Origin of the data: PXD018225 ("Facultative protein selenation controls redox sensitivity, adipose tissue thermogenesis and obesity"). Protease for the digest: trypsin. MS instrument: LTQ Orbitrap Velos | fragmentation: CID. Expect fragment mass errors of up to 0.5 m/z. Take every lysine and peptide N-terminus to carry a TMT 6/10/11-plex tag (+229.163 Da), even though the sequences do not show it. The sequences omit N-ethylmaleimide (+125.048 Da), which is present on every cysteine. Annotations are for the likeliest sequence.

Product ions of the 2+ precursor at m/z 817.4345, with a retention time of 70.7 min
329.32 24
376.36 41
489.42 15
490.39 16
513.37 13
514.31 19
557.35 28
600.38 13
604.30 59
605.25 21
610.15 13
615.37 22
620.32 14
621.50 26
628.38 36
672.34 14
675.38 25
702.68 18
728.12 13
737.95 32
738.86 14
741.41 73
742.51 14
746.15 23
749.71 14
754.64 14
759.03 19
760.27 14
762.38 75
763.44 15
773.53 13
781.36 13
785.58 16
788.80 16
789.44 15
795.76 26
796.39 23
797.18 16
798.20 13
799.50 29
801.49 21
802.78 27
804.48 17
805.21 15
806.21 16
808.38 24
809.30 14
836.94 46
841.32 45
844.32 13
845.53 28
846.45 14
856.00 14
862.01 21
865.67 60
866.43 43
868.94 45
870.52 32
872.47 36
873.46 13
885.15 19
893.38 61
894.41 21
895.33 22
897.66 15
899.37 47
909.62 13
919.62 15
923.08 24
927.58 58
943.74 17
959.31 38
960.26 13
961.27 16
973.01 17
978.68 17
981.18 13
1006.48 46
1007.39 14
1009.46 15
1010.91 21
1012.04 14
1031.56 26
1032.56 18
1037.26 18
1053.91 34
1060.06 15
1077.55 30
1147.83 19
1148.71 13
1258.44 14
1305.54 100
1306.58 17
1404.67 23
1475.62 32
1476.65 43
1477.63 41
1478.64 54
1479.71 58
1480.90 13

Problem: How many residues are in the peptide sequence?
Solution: A total of 9 residues.

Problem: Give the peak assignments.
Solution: 376.36 -> y1 +K; 675.38 -> y3 +CA; 762.38 -> y4 +S; 893.38 -> y5 +M; 1006.48 -> y6 +L; 1077.55 -> y7 +A; 1305.54 -> y8 +C; 329.32 -> b1 +V; 557.35 -> b2 +C; 628.38 -> b3 +A; 741.41 -> b4 +L; 872.47 -> b5 +M; 600.38 -> a3; 808.38 -> prec-H2O²⁺; 742.51 -> b4+i; 763.44 -> y4+i; 873.46 -> b5+i; 894.41 -> y5+i; 1007.39 -> y6+i; 1306.58 -> y8+i

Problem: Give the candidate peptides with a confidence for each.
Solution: VCALMSCAK (0.99)

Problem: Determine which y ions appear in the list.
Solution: y1, y3, y4, y5, y6, y7 and y8.